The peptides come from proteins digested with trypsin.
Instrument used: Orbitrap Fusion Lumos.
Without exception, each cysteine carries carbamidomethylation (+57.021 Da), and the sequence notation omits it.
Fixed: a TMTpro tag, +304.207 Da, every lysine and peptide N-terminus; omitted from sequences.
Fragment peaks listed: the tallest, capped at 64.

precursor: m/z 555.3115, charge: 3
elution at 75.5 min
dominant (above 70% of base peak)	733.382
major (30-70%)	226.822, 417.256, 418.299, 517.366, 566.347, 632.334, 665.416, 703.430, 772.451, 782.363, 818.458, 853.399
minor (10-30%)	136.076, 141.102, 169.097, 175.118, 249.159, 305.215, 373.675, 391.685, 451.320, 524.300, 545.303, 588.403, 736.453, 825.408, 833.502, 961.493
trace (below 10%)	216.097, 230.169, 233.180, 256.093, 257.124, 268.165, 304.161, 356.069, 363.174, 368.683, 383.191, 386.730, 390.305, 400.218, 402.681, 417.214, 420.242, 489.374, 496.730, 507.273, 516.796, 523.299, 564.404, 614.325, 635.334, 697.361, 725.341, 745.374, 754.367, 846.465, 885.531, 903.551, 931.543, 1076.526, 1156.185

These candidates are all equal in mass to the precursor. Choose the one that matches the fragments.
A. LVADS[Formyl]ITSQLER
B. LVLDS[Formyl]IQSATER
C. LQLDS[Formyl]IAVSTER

A. b and y ion matches: 14 for A, 4 for B and 3 for C.

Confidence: strong, 90%
Peaks accounted for: 175.118 = y1; 216.097 = internal SQ; 304.161 = y2; 305.215 = tag ion; 383.191 = y10+++; 390.305 = a1; 400.218 = y3-NH3; 418.299 = b1; 489.374 = a2; 517.366 = b2; 545.303 = y4; 588.403 = b3; 614.325 = y5-H2O; 632.334 = y5; 703.430 = b4; 733.382 = y6; 818.458 = b5; 846.465 = y7; 903.551 = a6; 931.543 = b6; 961.493 = y8; 1076.526 = y9